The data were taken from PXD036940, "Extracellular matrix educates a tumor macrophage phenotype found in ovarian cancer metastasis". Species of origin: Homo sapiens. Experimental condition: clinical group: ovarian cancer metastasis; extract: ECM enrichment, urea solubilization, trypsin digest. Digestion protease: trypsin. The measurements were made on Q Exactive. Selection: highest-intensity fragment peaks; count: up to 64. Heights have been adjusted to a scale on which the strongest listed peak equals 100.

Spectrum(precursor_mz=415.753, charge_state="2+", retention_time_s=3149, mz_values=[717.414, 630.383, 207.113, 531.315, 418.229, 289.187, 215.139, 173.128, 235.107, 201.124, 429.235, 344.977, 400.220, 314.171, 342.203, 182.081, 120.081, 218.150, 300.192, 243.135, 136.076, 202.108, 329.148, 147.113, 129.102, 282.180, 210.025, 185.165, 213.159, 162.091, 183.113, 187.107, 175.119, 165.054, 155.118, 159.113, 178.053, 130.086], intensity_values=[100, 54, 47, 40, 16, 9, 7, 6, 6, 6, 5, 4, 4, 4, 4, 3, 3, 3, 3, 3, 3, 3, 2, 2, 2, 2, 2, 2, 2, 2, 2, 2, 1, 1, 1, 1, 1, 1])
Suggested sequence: LSVLEAAK
Confidence in the match: high
Also possible: none
Modifications: none
Elemental formula: C37H67N9O12
Bonds covered: 7 of 7
Source protein: Peroxiredoxin-like 2A (PRXL2A, Q9BRX8)
Taxon: Homo sapiens
Peak identities: 129.102 is y(1)-18, 130.086 is y(1)-17, 147.113 is y(1), 159.113 is SV-28 internal, 173.128 is a(2), 183.113 is b(2)-18, 185.165 is VL-28 internal, 187.107 is SV internal, 201.124 is b(2), 213.159 is VL internal, 215.139 is LE-28 internal, 218.150 is y(2), 243.135 is LE internal, 282.180 is b(3)-18, 289.187 is y(3), 300.192 is b(3), 314.171 is LEA internal, 342.203 is VLE internal, 400.220 is y(4)-18, 418.229 is y(4), 429.235 is SVLE internal, 531.315 is y(5), 630.383 is y(6), 717.414 is y(7)